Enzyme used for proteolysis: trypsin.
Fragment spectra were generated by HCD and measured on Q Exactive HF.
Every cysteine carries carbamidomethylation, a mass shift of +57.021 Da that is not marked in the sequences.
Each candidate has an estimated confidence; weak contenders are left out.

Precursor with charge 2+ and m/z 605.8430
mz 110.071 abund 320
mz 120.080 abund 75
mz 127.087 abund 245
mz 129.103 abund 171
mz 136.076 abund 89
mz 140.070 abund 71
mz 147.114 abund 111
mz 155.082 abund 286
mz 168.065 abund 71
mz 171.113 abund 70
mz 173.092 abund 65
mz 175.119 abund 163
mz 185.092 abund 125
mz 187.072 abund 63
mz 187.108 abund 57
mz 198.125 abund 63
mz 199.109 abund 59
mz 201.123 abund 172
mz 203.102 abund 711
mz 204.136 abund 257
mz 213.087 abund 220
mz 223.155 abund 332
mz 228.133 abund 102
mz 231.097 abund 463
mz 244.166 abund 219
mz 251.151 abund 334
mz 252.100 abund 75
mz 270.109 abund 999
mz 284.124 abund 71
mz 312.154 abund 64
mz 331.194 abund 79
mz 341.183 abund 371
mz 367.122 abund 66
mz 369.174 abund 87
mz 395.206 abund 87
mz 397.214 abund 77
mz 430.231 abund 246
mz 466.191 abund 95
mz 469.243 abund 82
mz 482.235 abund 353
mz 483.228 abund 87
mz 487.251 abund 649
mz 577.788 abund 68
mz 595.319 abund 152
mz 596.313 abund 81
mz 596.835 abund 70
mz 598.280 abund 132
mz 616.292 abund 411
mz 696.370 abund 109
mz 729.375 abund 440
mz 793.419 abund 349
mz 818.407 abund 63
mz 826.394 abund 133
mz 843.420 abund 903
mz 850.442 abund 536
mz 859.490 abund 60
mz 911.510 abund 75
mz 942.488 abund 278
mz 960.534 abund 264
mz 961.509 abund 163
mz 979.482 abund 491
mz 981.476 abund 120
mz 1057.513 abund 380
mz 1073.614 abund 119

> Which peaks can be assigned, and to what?
729.375 [y7-NH3]; 251.151 [b2]; 223.155 [a2]; 110.071 [immonium H]; 960.534 [y9]; 244.166 [y2]; 129.103 [y1-H2O]; 1073.614 [y10]; 147.114 [y1]; 331.194 [y3]; 596.835 [p-H2O++]; 859.490 [y8]

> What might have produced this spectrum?
HLTISSQLSPK (0.99)
Apparently also in the isolation window: TEEGPTLSYGR, charge 2, m/z 605.29; its peaks: 175.119 [y1]; 231.097 [b2]; 395.206 [y3]; 482.235 [y4]; 595.319 [y5]; 696.370 [y6]; 793.419 [y7]; 850.442 [y8]; 979.482 [y9]